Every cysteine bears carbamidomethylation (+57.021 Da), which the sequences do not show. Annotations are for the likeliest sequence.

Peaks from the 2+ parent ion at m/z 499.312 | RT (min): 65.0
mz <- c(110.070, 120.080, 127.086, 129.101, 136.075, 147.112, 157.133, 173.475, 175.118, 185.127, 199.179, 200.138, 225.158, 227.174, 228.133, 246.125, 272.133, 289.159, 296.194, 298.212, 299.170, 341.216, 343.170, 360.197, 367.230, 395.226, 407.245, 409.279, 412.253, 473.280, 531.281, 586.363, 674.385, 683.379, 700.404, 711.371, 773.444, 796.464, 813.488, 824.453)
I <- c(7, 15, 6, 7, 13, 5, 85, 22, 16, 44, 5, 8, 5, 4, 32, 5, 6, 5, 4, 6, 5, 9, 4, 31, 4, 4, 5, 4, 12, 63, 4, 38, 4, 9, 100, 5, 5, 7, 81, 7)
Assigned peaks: {"175.118": "y1", "289.159": "y2", "360.197": "y3", "473.280": "y4", "586.363": "y5", "700.404": "y6", "813.488": "y7", "407.245": "y7++", "185.127": "b2", "298.212": "b3", "412.253": "b4", "272.133": "y2-NH3", "343.170": "y3-NH3", "683.379": "y6-NH3", "796.464": "y7-NH3", "395.226": "b4-NH3", "157.133": "a2", "199.179": "int. II-CO", "200.138": "int. IN-CO", "227.174": "int. II", "228.133": "int. IN", "299.170": "int. LAN", "341.216": "int. IIN"}
Peptide call: AIINILANR [high]
Modified residues: none; Chemical formula: C44H80N14O12; Theoretical neutral mass: 996.6080 Da; Explained intensity: 83%; Backbone bonds with an ion: 7 of 8; Protein: Annexin (ROHU_003274, A0A498NVQ5); Residues: 36-44; Neutral mass: 996.609 Da

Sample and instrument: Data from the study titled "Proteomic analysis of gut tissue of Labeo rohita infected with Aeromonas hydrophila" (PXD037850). Sample origin: Labeo rohita. Sample conditions: material: intestine tissue; treatment: vehicle (PBS injection); time: 48 hours post infection. Peptides were generated by digestion with trypsin. Instrument: Orbitrap Fusion; fragmentation: HCD.